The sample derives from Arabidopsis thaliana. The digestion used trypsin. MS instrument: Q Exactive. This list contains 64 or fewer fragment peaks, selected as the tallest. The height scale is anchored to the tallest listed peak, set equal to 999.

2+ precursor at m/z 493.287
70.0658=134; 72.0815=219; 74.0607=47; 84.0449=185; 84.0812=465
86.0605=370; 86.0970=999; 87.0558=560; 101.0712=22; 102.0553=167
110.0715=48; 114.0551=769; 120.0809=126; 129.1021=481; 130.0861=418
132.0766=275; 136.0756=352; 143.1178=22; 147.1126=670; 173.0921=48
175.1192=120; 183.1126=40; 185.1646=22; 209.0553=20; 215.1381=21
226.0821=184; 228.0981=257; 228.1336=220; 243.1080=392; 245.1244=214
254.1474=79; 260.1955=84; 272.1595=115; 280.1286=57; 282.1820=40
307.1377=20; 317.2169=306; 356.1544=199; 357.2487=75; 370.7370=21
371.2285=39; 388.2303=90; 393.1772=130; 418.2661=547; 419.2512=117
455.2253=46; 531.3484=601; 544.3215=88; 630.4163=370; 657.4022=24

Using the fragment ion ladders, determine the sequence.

The precursor at m/z 493.287 with charge 2+ has a neutral mass of 984.559 Da.

In the y series, reading runs from the C-terminus and begins at water plus a proton (19.018):
y1 147.1126: +128.0948 = K
y2 260.1955: +113.0829 = L/I
y3 317.2169: +57.0214 = G
y4 418.2661: +101.0492 = T
y5 531.3484: +113.0823 = L/I
y6 630.4163: +99.0679 = V
MH+ minus the last y ion: 355.15 = unidentified residues

Series: b; read from: N-terminus; start: a proton (1.007):
b1 114.0551: +113.0478 = A with the terminal +42.01
b2 228.0981: +114.0430 = N
b3 356.1544: +128.0563 = Q
b4 455.2253: +99.0709 = V

[Acetyl]-ANQVITGIK matches; calculated mass 984.560 Da. The mass differences alone cannot distinguish L from I.

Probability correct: 0.99
Peaks accounted for: {"imm(V)": 72.0815, "imm(T)": 74.0607, "imm(Q-NH3)": 84.0449, "imm(K-NH3)": 84.0812, "a1": 86.0605, "imm(L/I)": 86.0970, "imm(N)": 87.0558, "imm(Q)": 101.0712, "b1": 114.0551, "y1-H2O": 129.1021, "y1-NH3": 130.0861, "y1": 147.1126, "IT internal": 215.1381, "b2": 228.0981, "QV internal": 228.1336, "NQ internal": 243.1080, "ITG-H2O internal": 254.1474, "y2": 260.1955, "ITG internal": 272.1595, "y3": 317.2169, "b3": 356.1544, "y7-H2O^2": 370.7370, "y7-NH3^2": 371.2285, "y4": 418.2661, "b4": 455.2253, "y5": 531.3484, "y6": 630.4163}